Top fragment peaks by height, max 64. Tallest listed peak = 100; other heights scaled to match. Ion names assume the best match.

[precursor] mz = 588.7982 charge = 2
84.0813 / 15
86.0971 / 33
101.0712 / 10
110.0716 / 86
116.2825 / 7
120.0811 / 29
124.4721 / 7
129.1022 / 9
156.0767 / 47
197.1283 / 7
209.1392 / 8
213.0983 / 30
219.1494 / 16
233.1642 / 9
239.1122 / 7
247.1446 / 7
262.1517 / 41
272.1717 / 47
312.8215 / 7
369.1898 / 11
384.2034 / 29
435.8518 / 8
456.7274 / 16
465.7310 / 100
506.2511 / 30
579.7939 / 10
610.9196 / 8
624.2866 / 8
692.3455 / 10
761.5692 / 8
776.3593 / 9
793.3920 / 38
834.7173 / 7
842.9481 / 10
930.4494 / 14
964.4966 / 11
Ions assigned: 156.0767 [y1], 213.0983 [y2], 369.1898 [y4], 506.2511 [y5], 692.3455 [y7], 793.3920 [y8], 930.4494 [y9], 465.7310 [y9++], 247.1446 [b2], 384.2034 [b3], 964.4966 [b9], 456.7274 [y9-H2O++], 219.1494 [a2], 579.7939 [prec-H2O++], 239.1122 [int(HT)], 110.0716 [imm(H)], 120.0811 [imm(F)]
Peptide matches:
  FVHTSVHGVGH: 0.99
Modified residues: none | Molecular formula: C53H77N17O14 | Precursor error: -1.5 ppm | Share of listed intensity explained: 66% | Protein match: Phosphopentomutase (PGM2, Q96G03) | Location: 250-260 | Species: Homo sapiens | Precursor neutral mass: 1175.582 Da | Order not fixed by the main ion series: F1-V2, S5-V6, G8-V9

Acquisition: The sample derives from Homo sapiens. The technique used to fragment the peptides was HCD.